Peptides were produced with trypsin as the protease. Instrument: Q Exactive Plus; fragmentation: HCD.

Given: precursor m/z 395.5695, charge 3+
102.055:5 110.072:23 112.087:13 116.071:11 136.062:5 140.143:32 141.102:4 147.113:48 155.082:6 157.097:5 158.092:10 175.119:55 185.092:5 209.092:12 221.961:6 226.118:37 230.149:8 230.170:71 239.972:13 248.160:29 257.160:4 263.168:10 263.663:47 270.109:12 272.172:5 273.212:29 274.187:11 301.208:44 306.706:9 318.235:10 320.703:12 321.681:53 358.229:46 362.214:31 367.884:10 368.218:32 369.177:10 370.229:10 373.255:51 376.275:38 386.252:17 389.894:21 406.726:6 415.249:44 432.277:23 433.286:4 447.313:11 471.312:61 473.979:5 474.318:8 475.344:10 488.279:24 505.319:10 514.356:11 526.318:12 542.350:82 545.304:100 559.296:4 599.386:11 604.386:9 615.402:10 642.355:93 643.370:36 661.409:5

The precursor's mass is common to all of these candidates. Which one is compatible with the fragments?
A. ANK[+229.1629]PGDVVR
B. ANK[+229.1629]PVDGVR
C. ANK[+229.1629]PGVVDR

Answer: A (ANK[+229.1629]PGDVVR).

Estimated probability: 0.99
Interpreted peaks: y1 at 175.119, y2 at 274.187, y3 at 373.255, y4 at 488.279, y5 at 545.304, y6 at 642.355, y6^2 at 321.681, b4^2 at 320.703, b6^2 at 406.726, y2-17 at 257.160, b3-17 at 526.318, b3-18^2 at 263.168, b3-17^2 at 263.663, a2 at 158.092, p-17^3 at 389.894, int PGD at 270.109, int PGDV at 369.177, immonium R-17 at 112.087, tag ion at 230.170